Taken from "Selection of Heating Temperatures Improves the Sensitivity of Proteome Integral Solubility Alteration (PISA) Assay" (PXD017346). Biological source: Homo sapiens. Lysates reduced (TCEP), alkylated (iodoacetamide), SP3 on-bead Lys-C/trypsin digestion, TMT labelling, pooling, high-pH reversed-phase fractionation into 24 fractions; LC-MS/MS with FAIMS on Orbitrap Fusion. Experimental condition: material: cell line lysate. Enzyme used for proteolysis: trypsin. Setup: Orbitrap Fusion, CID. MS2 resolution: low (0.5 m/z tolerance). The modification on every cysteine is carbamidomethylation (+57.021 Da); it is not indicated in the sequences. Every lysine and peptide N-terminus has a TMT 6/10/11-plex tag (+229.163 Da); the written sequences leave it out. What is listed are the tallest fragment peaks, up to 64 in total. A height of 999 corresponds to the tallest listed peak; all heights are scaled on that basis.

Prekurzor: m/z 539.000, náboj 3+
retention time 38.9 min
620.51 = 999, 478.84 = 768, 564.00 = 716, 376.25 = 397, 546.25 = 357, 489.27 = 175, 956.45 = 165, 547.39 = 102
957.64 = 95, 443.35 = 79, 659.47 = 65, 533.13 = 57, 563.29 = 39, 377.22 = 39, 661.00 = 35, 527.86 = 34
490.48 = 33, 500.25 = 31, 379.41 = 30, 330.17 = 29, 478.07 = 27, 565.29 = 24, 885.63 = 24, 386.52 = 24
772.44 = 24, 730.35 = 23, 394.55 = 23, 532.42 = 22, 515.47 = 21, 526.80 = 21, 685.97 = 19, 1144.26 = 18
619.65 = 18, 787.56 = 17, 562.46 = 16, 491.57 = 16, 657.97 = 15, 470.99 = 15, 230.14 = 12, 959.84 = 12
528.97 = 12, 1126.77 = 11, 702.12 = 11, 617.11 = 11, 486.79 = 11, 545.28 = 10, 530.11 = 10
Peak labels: 376.25 is y1, 489.27 is y2, 546.25 is y3, 730.35 is y5, 772.44 is b5, 885.63 is b6, 443.35 is b6^2, 956.45 is b7, 564.00 is b9^2, 620.51 is b10^2, 478.84 is y7^2 or b7^2, 533.13 is parent-H2O^3, 377.22 is y1 M+1, 547.39 is y3 M+1, 957.64 is b7 M+1
Ranking:
* AEDNLLALGLK, probability 99%
Molecular formula: C67[13C]8H129N15[15N]2O21; Intensity explained: 85%; Backbone bonds with an ion: 6 of 10; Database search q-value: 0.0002; Order not fixed by the main ion series: A1-L5